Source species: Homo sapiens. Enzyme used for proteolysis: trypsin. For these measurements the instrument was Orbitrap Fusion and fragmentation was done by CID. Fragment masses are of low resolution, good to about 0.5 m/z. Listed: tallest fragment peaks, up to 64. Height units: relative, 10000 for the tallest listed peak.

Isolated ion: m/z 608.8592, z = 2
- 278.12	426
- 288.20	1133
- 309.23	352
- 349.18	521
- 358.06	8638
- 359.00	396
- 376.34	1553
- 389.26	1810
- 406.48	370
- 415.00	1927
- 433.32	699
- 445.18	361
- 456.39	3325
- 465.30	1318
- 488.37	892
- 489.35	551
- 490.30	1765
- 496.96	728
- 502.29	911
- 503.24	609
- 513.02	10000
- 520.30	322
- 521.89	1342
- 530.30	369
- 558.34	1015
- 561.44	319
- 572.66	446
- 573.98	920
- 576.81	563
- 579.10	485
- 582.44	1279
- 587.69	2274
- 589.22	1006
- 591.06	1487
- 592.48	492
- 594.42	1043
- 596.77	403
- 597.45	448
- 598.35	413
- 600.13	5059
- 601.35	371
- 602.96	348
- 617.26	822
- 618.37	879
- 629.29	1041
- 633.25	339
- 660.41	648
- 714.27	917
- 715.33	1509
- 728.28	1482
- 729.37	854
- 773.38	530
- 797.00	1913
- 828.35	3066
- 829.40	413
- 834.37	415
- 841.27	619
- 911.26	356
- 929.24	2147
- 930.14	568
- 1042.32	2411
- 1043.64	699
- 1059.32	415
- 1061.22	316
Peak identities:
288.20,y2
714.27,b4
929.24,b6
1042.32,b7
841.27,y7-17
911.26,b6-18
600.13,precursor-18(2+)
930.14,b6 isotope
Rank 1: (tmt)-EELLSQIR [low]; else (tmt)-EEILSGALR [very low]
Measured neutral mass: 1215.704 Da